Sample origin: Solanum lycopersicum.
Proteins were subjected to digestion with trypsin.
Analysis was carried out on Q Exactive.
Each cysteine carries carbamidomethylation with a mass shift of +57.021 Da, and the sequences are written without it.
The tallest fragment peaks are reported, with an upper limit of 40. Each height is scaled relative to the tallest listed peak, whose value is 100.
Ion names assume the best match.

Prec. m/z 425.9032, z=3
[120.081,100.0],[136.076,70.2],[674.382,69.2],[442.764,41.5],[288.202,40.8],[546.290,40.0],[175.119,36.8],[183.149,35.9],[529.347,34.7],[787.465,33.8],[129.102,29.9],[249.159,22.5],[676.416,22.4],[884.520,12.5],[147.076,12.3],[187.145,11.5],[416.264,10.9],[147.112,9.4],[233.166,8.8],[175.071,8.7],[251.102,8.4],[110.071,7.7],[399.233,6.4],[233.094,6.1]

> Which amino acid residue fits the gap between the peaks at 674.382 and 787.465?
Subtraction gives 113.083, which matches the residue mass of leucine or isoleucine (L/I) (113.084).

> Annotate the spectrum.
ion	m/z
y1	175.119
y2	288.202
y4	546.290
y5	674.382
y6	787.465
y7	884.520
y7++	442.764
y3-H2O	399.233
a2	249.159
Imm-Y	136.076

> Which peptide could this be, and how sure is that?
LYDPLKEEIR, 99%